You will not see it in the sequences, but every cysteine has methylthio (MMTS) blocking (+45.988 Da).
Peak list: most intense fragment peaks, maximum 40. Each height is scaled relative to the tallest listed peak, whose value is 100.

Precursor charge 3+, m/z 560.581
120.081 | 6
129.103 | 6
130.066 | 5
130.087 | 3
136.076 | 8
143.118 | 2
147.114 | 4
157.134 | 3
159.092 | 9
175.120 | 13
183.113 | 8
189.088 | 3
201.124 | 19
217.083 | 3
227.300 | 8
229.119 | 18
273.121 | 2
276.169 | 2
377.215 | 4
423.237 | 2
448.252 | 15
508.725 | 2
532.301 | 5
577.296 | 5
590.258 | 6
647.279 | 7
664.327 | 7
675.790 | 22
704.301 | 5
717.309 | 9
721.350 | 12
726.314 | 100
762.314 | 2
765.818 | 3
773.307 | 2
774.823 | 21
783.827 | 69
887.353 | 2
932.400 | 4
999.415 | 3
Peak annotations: nothing assigned
Hits: unidentified
Observed mass: 1678.721 Da

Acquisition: Source organism: Arabidopsis thaliana. Recorded for this sample: strain: Col-0; material: seedlings, 7-day-old; extract: streptavidin pull-down of biotinylated proteins, on-bead trypsin digest. The peptides result from digestion with trypsin. MS instrument: Orbitrap Exploris 480 | fragmentation: HCD.